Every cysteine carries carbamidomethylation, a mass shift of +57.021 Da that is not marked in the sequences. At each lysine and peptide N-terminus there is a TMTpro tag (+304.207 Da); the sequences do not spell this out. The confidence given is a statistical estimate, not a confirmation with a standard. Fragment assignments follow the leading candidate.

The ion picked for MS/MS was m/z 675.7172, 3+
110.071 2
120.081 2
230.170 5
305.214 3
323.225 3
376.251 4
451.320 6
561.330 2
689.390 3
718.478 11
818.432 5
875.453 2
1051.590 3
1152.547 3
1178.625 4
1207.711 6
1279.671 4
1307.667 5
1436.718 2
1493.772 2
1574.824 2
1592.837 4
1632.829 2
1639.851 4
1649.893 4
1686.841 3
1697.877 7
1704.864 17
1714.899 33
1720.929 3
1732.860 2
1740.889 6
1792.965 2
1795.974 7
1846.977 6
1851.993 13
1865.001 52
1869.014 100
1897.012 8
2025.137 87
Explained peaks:
451.32,y(1) +K
718.48,y(4) +PGL
1207.71,y(8)
1649.89,y(12)
376.25,b(1) +A
561.33,b(3) +GQ
689.39,b(4) +Q
818.43,b(5) +E
875.45,b(6) +G
1178.63,b(8) +FR
1307.67,b(9) +E
1574.82,b(12) +PGL
1279.67,a(9)
2025.14,p
120.08,imm(F)
305.21,intact tag
Suggested sequence: AGQQEGFREPGLK
Assignment confidence: fairly high
Calculated mass: 2024.1300 Da | Error: -0.1 ppm | Intensity explained: 34% | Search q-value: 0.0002 | Observed mass: 2024.130 Da | Residues whose order the peaks leave open: G2-Q3, F7-R8, P10-L12

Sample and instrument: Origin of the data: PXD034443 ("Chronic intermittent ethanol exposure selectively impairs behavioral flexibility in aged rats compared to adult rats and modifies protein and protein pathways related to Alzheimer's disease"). Derived from Rattus norvegicus. Sample details: material: hippocampus; time: young adult (8 weeks old at start); tmt mix: ethanol gavage and water gavage rats; fraction: 24. Protein cleavage by trypsin. Acquisition instrument: Q Exactive HF.